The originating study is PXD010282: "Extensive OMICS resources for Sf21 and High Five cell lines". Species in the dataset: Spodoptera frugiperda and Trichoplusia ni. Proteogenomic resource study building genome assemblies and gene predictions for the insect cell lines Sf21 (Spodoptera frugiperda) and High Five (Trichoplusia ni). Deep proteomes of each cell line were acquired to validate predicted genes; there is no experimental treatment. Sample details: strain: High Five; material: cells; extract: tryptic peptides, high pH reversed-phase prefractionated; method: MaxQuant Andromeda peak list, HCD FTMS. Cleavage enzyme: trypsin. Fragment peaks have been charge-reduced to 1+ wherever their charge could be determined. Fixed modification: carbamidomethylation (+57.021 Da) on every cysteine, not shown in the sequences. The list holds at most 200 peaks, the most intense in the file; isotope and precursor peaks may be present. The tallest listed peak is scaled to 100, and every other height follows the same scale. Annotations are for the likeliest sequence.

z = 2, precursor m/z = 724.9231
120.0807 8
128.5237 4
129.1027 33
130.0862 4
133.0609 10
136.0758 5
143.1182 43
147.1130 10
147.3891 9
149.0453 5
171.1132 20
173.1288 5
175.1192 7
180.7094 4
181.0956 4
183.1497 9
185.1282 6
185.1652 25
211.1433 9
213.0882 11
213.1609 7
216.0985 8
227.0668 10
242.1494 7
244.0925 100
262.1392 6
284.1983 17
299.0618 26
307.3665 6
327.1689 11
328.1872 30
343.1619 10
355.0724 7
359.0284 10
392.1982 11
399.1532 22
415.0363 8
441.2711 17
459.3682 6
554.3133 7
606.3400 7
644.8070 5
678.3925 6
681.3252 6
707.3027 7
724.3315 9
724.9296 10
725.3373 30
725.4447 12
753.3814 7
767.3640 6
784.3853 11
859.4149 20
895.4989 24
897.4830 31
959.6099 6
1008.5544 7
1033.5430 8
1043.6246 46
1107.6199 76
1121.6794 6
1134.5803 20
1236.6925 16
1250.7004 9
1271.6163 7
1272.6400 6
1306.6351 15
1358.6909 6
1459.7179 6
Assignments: Imm-Y at 136.0758, a2 at 185.1652, b2 at 213.1609, y2 at 262.1392, b3 at 328.1872, b4 at 441.2711, y7 at 895.4989, y8 at 1008.5544, y9 at 1121.6794, y10 at 1236.6925
Top candidate: VIDLIKYIQTKD
Reliability: 0.90
Alternatives: none found
PTMs: none
Matched intensity: 15%
Backbone bonds with an ion: 5 of 11
Order taken from the database: V1-I2, K6-T10, K11-D12